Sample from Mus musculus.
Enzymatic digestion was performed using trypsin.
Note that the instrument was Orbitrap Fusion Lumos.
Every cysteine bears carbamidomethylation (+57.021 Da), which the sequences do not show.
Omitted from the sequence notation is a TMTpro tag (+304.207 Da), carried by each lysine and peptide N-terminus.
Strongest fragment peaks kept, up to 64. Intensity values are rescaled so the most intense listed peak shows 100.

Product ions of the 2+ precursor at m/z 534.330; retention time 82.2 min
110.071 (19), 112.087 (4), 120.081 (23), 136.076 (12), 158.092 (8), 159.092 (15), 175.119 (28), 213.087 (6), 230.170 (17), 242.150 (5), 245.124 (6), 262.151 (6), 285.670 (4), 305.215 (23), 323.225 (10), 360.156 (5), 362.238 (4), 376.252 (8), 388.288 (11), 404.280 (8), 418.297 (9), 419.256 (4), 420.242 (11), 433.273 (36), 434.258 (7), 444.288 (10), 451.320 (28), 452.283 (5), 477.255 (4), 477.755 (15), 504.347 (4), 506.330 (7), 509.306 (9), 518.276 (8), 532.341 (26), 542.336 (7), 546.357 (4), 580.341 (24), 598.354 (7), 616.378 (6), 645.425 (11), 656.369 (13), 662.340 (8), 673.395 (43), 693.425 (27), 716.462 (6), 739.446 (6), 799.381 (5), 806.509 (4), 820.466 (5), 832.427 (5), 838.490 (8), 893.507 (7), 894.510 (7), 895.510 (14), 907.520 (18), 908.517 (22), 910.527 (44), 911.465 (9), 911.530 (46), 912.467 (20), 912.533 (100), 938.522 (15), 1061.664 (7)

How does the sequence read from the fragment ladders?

The neutral mass calculated from the precursor m/z 534.330 and charge 2+ is 1066.645 Da.

y ions: C-terminus first, starting mass water plus a proton (19.018):
y1 175.119: +156.101 = R
y2 262.151: +87.032 = S
y? 616.378: +354.227 = a gap that this step does not resolve
Taking the last y ion from MH+ leaves 451.27 = F with the terminal +304.21

Beginning at a proton (1.007), read the b ions from the N-terminus:
b1 452.283: +451.276 = F with the terminal +304.21
b2 509.306: +57.023 = G
b3 580.341: +71.035 = A
b4 693.425: +113.084 = L/I
b5 806.509: +113.084 = L/I
Mass difference, last b ion to MH+ minus H2O: 243.13 = a gap that may be R + S (this step gives no order)

For the matched peptide, FGALISR, the calculated mass is 1066.646 Da. Telling L from I takes more than these masses.

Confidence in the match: highly likely, 95%
Matched peaks: [(175.119, "y1"), (262.151, "y2"), (616.378, "y6"), (452.283, "b1"), (509.306, "b2"), (580.341, "b3"), (693.425, "b4"), (806.509, "b5"), (158.092, "y1-NH3"), (245.124, "y2-NH3"), (112.087, "immonium R-NH3"), (120.081, "immonium F"), (305.215, "whole tag")]